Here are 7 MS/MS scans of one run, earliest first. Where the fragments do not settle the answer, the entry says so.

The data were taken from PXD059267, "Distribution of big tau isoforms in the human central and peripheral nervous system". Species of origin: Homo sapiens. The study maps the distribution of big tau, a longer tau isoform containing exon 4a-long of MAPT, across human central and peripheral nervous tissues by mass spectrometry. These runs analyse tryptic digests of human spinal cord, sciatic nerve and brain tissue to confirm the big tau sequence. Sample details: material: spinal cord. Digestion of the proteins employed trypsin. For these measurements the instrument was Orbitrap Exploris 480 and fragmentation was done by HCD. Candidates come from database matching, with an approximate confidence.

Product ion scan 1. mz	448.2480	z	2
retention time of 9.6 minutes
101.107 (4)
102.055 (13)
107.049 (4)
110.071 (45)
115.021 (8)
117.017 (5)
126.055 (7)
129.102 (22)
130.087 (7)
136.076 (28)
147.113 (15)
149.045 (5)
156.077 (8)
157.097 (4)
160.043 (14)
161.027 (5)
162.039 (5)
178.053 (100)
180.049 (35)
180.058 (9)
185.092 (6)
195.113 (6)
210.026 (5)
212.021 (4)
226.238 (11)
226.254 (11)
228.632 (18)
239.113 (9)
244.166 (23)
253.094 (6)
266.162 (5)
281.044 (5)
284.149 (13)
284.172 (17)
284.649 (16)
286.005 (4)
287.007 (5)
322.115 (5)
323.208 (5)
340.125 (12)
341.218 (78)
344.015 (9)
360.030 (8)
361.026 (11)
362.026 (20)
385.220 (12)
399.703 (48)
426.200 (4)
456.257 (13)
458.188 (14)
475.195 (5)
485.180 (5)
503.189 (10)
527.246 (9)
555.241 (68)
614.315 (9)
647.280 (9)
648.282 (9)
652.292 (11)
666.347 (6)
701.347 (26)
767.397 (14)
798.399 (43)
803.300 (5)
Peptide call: KTELNYK (low)
Fragment matches:
101.107	a1
102.055	Imm-E
129.102	y1-18
130.087	y1-17
136.076	Imm-Y
147.113	y1
666.347	y5
767.397	y6

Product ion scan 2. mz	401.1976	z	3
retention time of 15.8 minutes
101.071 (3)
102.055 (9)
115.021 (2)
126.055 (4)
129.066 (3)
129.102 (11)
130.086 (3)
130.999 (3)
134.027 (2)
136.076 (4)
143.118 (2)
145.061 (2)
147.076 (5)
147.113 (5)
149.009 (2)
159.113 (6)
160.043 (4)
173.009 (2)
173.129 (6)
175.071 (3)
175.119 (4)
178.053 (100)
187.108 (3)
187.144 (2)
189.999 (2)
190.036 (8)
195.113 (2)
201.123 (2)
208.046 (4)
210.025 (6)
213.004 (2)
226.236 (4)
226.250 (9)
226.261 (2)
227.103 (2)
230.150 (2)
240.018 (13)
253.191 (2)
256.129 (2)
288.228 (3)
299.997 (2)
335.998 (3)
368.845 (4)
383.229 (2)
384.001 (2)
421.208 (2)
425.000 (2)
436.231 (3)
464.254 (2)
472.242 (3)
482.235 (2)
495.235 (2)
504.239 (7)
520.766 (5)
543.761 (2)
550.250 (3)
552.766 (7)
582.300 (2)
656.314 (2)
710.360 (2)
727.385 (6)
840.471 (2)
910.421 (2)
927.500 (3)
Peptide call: PPPEEEM[+15.9949]TKK (high)
Calculated monoisotopic mass: 1200.5696 Da
Peptide ends: one end was not made by the enzyme
Fragment matches:
102.055	Imm-E
129.102	y1-18
130.086	y1-17
147.113	y1
195.113	b2
368.845	y9(3+)
421.208	b4
472.242	y8-64(2+)
495.235	y8-18(2+)
504.239	y8(2+)
520.766	y9-64(2+)
543.761	y9-18(2+)
550.250	b5
552.766	y9(2+)
910.421	y7

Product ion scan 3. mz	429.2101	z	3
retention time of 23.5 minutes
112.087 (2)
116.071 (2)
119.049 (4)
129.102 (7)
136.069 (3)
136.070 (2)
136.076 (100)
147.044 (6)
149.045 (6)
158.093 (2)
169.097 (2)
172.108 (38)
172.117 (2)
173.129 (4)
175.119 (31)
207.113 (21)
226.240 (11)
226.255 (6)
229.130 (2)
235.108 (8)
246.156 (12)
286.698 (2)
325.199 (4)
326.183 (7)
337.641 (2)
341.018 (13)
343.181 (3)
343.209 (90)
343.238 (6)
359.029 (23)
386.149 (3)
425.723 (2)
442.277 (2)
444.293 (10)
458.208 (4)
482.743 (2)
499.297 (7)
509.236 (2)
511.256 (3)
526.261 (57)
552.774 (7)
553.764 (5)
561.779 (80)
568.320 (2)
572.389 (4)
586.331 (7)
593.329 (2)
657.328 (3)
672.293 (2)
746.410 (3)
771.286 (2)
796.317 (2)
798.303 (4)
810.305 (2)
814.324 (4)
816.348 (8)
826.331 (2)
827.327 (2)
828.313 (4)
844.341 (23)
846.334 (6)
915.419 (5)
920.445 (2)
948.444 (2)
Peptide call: YASNLESGVPAR + a sodium ion in place of a proton (+21.982 Da) (site open) (high)
Fragment matches:
112.087	Imm-R-17
136.076	Imm-Y
158.093	y1-17
169.097	PA internal
172.108	y3(2+)
175.119	y1
207.113	a2
229.130	y2-17
235.108	b2
246.156	y2
325.199	y3-18
326.183	y3-17
343.209	y3
425.723	y8(2+)
442.277	y4
482.743	y9(2+)
499.297	y5
526.261	y10(2+)
552.774	y11-18(2+)
561.779	y11(2+)
568.320	y6-18
586.331	y6
816.348	a8
826.331	b8-18
844.341	b8

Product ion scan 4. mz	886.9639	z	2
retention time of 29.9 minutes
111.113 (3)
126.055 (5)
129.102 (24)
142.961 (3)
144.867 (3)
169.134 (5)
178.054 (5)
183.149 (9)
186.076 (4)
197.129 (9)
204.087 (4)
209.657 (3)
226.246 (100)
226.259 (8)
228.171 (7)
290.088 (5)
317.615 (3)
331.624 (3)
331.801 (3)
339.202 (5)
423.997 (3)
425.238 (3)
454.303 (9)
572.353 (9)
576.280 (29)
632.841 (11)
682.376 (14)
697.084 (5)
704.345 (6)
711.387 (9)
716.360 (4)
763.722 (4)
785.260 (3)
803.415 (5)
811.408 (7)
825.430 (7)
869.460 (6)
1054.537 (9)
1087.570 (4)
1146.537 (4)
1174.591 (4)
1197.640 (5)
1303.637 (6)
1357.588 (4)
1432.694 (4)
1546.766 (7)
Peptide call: VKLEESGGGLVQPGGSMK (high)
Calculated monoisotopic mass: 1771.9138 Da
Peptide ends: one end was not made by the enzyme
Fragment matches:
129.102	y1-18
228.171	b2
576.280	y6
704.345	y7
803.415	y8
1087.570	y12
1174.591	y13
1197.640	b12
1303.637	y14
1432.694	y15

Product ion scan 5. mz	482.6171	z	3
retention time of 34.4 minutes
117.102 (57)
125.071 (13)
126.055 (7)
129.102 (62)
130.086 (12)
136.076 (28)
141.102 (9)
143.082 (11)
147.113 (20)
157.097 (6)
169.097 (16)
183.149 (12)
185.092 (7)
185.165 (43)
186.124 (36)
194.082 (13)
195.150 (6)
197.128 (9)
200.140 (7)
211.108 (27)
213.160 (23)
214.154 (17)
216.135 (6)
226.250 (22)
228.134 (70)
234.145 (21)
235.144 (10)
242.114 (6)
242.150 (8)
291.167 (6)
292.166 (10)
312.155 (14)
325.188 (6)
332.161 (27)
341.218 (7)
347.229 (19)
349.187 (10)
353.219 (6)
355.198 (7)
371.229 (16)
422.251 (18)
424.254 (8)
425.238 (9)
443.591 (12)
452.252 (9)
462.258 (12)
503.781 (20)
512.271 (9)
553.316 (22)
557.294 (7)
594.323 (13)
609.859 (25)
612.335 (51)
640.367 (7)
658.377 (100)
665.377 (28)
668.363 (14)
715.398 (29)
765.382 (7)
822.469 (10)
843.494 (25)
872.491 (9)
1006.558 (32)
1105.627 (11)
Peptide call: VQIVYK[+57.0215]PVDLSK (moderate)
Fragment matches:
129.102	y1-18
130.086	y1-17
136.076	Imm-Y
147.113	y1
185.165	IV-28 internal
197.128	PV internal
200.140	a2
211.108	b2-17
213.160	IV internal
214.154	QI-28 internal
216.135	y2-18
228.134	b2
234.145	y2
242.150	QI internal
312.155	PVD internal
341.218	b3
347.229	y3
349.187	YK[+57.0215] internal
422.251	y7(2+)
425.238	PVDL internal
462.258	y4
503.781	y8(2+)
512.271	PVDLS internal
553.316	y9(2+)
609.859	y10(2+)
640.367	y6-18
658.377	y6
665.377	y11-17(2+)
843.494	y7
1006.558	y8
1105.627	y9

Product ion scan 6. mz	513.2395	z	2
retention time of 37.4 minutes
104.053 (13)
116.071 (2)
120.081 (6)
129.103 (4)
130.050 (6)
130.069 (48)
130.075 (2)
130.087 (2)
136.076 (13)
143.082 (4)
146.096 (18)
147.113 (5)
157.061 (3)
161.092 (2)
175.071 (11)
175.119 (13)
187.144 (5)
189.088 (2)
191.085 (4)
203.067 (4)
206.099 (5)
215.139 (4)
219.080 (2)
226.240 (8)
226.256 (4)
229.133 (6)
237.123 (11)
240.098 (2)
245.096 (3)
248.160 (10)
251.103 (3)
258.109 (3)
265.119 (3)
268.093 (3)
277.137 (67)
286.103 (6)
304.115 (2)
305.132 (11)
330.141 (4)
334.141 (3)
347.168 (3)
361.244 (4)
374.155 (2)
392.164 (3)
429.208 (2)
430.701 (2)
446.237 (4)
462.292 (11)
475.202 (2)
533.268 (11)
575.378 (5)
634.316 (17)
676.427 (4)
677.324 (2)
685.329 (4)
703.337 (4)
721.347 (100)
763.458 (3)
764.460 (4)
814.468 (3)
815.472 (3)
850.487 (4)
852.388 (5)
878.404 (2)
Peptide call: [+26.0157]-FMSTSVGDR (high)
Calculated monoisotopic mass: 1024.4648 Da
Fragment matches:
104.053	Imm-M
120.081	Imm-F
146.096	a1
161.092	ST-28 internal
175.119	y1
189.088	ST internal
191.085	MS-28 internal
219.080	MS internal
277.137	a2
305.132	b2
330.141	y3-17
347.168	y3
374.155	b3-18
392.164	b3
429.208	y4-17
446.237	y4
475.202	b4-18
533.268	y5
634.316	y6
703.337	y7-18
721.347	y7
852.388	y8

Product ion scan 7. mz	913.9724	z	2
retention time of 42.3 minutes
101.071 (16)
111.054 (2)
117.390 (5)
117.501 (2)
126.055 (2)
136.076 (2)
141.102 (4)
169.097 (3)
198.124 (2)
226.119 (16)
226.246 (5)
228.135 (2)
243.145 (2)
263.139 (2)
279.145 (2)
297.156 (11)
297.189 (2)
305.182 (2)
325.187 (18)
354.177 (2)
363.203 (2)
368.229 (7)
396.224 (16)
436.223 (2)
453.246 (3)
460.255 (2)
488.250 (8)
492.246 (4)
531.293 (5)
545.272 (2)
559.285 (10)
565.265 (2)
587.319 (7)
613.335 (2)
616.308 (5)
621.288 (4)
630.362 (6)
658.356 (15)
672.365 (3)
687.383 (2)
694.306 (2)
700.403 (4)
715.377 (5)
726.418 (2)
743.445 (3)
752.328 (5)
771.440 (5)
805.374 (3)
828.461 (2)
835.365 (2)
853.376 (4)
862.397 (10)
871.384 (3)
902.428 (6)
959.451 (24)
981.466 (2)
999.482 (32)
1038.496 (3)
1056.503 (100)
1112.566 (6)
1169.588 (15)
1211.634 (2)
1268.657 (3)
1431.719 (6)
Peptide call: APQVYVLPPPAEEM[+57.0215]TK (low); alternatively APQVYVLPPPAEEMTK[+57.0215] (very low)
The doubt is over which residue is modified.
Fragment matches, taking the likeliest candidate:
101.071	Imm-Q
136.076	Imm-Y
141.102	a2
169.097	b2
198.124	PQ-28 internal
226.119	PQ internal
228.135	QV internal
263.139	VY internal
279.145	b3-18
297.156	b3
325.187	PQV internal
363.203	PPPA internal
368.229	a4
396.224	b4
436.223	y3
488.250	PQVY internal
492.246	PPPAE internal
531.293	a5
559.285	b5
565.265	y4
587.319	PQVYV internal
621.288	PPPAEE internal
630.362	a6
658.356	b6
694.306	y5
700.403	PQVYVL internal
743.445	a7
771.440	b7
862.397	y7
959.451	y8
1038.496	y9-18
1056.503	y9
1169.588	y10
1268.657	y11
1431.719	y12